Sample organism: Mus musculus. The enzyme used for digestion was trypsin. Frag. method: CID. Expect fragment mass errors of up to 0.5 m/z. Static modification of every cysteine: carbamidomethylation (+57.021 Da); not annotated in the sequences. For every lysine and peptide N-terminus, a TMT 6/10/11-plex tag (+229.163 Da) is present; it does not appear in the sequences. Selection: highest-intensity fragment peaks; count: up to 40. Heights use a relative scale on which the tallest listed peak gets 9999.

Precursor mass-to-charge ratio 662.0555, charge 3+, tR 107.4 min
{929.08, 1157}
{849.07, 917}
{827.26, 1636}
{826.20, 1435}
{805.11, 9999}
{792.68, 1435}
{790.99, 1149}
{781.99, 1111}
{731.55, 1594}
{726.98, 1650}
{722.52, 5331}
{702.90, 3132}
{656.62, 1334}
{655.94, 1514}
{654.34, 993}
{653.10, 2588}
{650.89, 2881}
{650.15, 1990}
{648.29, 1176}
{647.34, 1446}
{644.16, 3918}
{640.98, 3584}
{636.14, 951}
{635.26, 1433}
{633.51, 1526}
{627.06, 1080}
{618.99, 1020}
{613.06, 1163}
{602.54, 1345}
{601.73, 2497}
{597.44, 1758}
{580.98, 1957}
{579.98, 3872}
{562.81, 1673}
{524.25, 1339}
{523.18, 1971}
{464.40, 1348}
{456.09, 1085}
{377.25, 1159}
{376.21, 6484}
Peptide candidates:
* ILASLVTQFDSGFK	99%
Chemical formula: C87[13C]8H152N18[15N]2O25 | Mass error: +0.0 ppm | Intensity explained: 51% | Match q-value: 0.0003 | Source protein: Symplekin (Sympk, Q80X82) | Taxon: Mus musculus | Neutral mass: 1983.145 Da | Order not shown by the fragments: I1-L2, A3-V6, Q8-F9, D10-S11
Fragment assignments: y1 = 376.21, y1 M+1 = 377.25, b2 = 456.09, b7(2+) = 464.40, y2 = 523.18, y3 or y8(2+) = 579.98, b9(2+) = 601.73, y4-NH3 or b10-H2O(2+) = 650.15, precursor-H2O(3+) = 655.94, b11(2+) = 702.90, b12-H2O(2+) = 722.52, b12(2+) = 731.55, b13(2+) = 805.11, b6 = 826.20